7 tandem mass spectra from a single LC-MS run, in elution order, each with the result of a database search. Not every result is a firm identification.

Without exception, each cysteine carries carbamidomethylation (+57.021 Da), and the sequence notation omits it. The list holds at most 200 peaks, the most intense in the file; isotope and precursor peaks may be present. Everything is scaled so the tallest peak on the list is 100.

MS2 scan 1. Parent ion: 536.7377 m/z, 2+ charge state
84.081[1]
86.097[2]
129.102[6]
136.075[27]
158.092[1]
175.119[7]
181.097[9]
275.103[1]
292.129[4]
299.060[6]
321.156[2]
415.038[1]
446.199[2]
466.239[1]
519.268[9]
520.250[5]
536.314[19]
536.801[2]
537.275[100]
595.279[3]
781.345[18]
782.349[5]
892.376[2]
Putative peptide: YQGEEFSGR
Match confidence: good
Identified fragments:
- 136.075: immonium Y
- 158.092: y1-NH3
- 175.119: y1
- 275.103: b2-NH3
- 292.129: b2
- 321.156: a3
- 446.199: y8-H2O^2
- 466.239: y4
- 595.279: y5
- 781.345: y7
- 782.349: y7+i
- 892.376: y8-NH3

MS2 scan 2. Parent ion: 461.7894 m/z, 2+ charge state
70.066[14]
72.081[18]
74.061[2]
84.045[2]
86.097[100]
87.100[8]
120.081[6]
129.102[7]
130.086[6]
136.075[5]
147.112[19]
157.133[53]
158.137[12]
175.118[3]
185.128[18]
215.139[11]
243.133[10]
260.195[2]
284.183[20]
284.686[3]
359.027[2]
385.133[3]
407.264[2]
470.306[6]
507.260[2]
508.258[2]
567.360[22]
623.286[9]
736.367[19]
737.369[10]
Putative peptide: ELLPPVVR
Match confidence: tentative
Identified fragments:
- 70.066: immonium P
- 72.081: immonium V
- 84.045: immonium E-H2O
- 86.097: immonium L/I
- 87.100: immonium L/I+i
- 175.118: y1
- 215.139: a2
- 243.133: b2
- 284.183: y5^2
- 284.686: y5^2+i
- 407.264: internal LPPV
- 470.306: y4
- 567.360: y5

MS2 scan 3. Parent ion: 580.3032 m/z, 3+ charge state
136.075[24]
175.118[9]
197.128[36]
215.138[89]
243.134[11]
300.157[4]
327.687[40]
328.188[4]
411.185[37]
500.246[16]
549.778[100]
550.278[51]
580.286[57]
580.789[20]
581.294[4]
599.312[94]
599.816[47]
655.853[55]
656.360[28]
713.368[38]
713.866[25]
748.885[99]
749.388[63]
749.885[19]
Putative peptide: EIADLVVETDERPPR
Match confidence: tentative
Next best: EIADIVVETDERPPR (tentative)
Identified fragments (best match):
- 175.118: y1
- 215.138: a2
- 243.134: b2
- 300.157: internal IAD
- 327.687: y5^2
- 328.188: y5^2+i
- 411.185: b4-H2O
- 500.246: y8^2
- 549.778: y9^2
- 550.278: y9^2+i
- 599.312: y10^2
- 599.816: y10^2+i
- 655.853: y11^2
- 656.360: y11^2+i
- 713.368: y12^2
- 713.866: y12^2+i
- 748.885: y13^2
- 749.388: y13^2+i
- 749.885: y13^2+2i

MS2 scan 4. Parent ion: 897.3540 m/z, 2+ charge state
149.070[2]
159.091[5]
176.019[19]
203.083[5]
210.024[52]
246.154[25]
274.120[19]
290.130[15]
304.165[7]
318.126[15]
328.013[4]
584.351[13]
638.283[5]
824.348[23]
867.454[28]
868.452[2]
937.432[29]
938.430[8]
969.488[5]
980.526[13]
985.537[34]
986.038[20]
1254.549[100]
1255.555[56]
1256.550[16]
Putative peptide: no peptide assigned

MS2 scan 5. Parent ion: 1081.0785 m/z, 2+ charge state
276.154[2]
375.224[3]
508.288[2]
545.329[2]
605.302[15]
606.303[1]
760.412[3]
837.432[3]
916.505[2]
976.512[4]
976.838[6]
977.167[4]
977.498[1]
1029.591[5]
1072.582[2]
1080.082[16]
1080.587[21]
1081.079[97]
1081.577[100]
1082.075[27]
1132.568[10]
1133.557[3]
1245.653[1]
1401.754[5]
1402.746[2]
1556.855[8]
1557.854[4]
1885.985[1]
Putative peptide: GIYRNGEIIDLGVSQGLVEK at M+1
Match confidence: good
Identified fragments:
- 276.154: y2
- 375.224: y3
- 545.329: y5
- 760.412: y7
- 916.505: y9
- 1029.591: y10
- 1080.587: prec^2
- 1556.855: y15
- 1557.854: y15+i

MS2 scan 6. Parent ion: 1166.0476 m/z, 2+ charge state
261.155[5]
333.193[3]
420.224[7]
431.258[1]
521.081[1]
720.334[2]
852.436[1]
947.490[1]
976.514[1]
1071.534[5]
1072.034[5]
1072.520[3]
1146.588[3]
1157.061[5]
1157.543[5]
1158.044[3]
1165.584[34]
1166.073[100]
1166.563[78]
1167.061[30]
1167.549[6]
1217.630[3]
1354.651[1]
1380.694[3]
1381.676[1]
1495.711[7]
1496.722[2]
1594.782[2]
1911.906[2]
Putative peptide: FTTEEEVDYAAQKVCEAVNK
Match confidence: good
Identified fragments:
- 261.155: y2
- 431.258: y4
- 720.334: y6
- 947.490: y8
- 1146.588: y10
- 1157.543: prec-NH3^2
- 1158.044: prec-NH3^2+i
- 1217.630: y11
- 1380.694: y12
- 1495.711: y13
- 1496.722: y13+i
- 1594.782: y14

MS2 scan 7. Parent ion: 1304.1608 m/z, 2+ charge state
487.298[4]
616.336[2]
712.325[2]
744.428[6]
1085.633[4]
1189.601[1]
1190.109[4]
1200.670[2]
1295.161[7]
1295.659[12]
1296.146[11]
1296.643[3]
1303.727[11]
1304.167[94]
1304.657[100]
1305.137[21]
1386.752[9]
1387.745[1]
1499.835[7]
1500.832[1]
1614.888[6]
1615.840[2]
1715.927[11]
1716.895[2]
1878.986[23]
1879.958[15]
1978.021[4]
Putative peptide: TQANNTVYTDLSVDELVKEALQR
Match confidence: good
Next best: TQANNTVYTDLSVDKLVEEALQR (speculative)
Identified fragments (best match):
- 487.298: y4
- 616.336: y5
- 712.325: b7-NH3
- 744.428: y6
- 1085.633: y9
- 1189.601: y21^2
- 1200.670: y10
- 1295.161: prec-H2O^2
- 1295.659: prec-H2O^2+i
- 1304.167: prec^2
- 1386.752: y12
- 1387.745: y12+i
- 1499.835: y13
- 1500.832: y13+i
- 1614.888: y14
- 1715.927: y15
- 1878.986: y16
- 1978.021: y17

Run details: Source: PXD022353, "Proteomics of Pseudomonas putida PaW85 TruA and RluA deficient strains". The sample originates from Pseudomonas putida KT2440. Sample details: strain: PaW85 (KT2440 isogenic); material: whole cells; genotype: wild type; medium: M9 glucose + casamino acids; time: mid-log phase. Proteolysis was carried out with trypsin. Spectra from LTQ Orbitrap XL.